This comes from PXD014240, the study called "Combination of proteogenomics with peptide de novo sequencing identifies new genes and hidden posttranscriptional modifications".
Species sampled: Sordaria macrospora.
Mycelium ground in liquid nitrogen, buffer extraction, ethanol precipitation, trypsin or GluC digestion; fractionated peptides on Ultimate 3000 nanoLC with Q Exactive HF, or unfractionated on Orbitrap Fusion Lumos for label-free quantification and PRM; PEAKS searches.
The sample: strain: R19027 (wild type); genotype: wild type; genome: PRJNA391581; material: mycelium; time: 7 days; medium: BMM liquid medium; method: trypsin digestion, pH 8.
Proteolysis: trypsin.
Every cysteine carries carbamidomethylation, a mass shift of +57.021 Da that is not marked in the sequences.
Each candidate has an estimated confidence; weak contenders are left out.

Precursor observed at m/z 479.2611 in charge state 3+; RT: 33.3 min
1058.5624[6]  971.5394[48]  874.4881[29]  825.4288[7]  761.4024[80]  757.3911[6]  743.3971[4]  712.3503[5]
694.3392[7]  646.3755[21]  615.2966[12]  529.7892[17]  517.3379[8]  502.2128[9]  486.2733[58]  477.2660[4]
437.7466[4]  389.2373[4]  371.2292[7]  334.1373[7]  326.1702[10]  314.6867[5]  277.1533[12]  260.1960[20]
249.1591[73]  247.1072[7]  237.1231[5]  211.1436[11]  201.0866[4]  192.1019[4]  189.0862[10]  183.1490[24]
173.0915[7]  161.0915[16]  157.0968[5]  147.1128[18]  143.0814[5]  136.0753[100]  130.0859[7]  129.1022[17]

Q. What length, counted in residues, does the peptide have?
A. Residue count: 12.

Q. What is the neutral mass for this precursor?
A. From (m/z − 1.00728) × 3 we get 1434.761 Da.

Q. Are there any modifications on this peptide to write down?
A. Yes. To report: deamidation on N7.

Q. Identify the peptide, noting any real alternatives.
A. LYTSPLN[Deamidated]EKEIK
Certainty: almost certain

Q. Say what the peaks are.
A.
| m/z | ion |
|---|---|
| 129.1022 | y_1-18 |
| 130.0859 | y_1-17 |
| 136.0753 | imm Y |
| 147.1128 | y_1 |
| 161.0915 | internal TS-28 |
| 183.1490 | internal PL-28 |
| 189.0862 | internal TS |
| 211.1436 | internal PL |
| 249.1591 | a_2 |
| 260.1960 | y_2 |
| 277.1533 | b_2 |
| 314.6867 | y_5-18(2+) |
| 326.1702 | internal PLN[Deamidated] |
| 371.2292 | y_3-18 |
| 389.2373 | y_3 |
| 437.7466 | y_7(2+) |
| 477.2660 | y_8-18(2+) |
| 486.2733 | y_8(2+) |
| 502.2128 | internal N[Deamidated]EKE |
| 517.3379 | y_4 |
| 529.7892 | y_9(2+) |
| 646.3755 | y_5 |
| 712.3503 | internal PLN[Deamidated]EKE |
| 743.3971 | y_6-18 |
| 761.4024 | y_6 |
| 874.4881 | y_7 |
| 971.5394 | y_8 |
| 1058.5624 | y_9 |

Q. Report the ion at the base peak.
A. Identity of m/z 136.0753: imm Y - the immonium ion of tyrosine.

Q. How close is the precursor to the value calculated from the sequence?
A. m/z calculated: 479.2608. Resulting error: +0.6 ppm.

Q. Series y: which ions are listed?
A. y1, y2, y3, y4, y5, y6, y7, y8 and y9.

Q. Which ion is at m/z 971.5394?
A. m/z 971.5394 = y_8; the last 8 residues (PLNEKEIK), charge 1+.